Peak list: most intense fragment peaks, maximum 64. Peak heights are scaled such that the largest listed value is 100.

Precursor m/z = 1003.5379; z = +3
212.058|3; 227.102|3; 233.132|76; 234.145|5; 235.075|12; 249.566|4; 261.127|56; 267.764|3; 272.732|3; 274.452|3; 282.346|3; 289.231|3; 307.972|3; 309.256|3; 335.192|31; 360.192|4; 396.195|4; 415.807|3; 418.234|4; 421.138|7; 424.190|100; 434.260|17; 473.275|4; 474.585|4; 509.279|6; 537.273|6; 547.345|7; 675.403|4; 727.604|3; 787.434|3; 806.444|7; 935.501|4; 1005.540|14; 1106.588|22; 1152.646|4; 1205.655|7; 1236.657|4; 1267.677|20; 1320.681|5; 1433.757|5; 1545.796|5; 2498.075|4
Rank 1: M[+15.9949]IYLPVNRPISAGFLDVTAQMQLVTSK - firm, 99%
Chemical formula: C135H222N34O39S2; Calculated monoisotopic mass: 3007.5875 Da; Precursor mass error: +1.5 ppm; Share of listed intensity explained: 78%; Bond coverage: 14 of 26; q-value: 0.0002; Neutral mass: 3007.592 Da; Residues the ladder does not order: M1-I2, P5-F14, A19-Q20, S26-K27
Fragment matches:
212.058|3 n/a; 227.102|3 n/a; 233.132|76 a(2); 234.145|5 y(2); 235.075|12 n/a; 249.566|4 n/a; 261.127|56 b(2); 267.764|3 n/a; 272.732|3 n/a; 274.452|3 n/a; 282.346|3 n/a; 289.231|3 n/a; 307.972|3 n/a; 309.256|3 n/a; 335.192|31 y(3); 360.192|4 b(3)-CH4SO; 396.195|4 a(3); 415.807|3 n/a; 418.234|4 n/a; 421.138|7 n/a; 424.190|100 b(3); 434.260|17 y(4); 473.275|4 b(4)-CH4SO; 474.585|4 n/a; 509.279|6 a(4); 537.273|6 b(4); 547.345|7 y(5); 675.403|4 y(6); 727.604|3 n/a; 787.434|3 n/a; 806.444|7 y(7); 935.501|4 n/a; 1005.540|14 y(9); 1106.588|22 y(10); 1152.646|4 n/a; 1205.655|7 y(11); 1236.657|4 y(23)++; 1267.677|20 n/a; 1320.681|5 y(12); 1433.757|5 y(13); 1545.796|5 n/a; 2498.075|4 n/a

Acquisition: The peptides come from proteins digested with trypsin. Spectra from Q Exactive.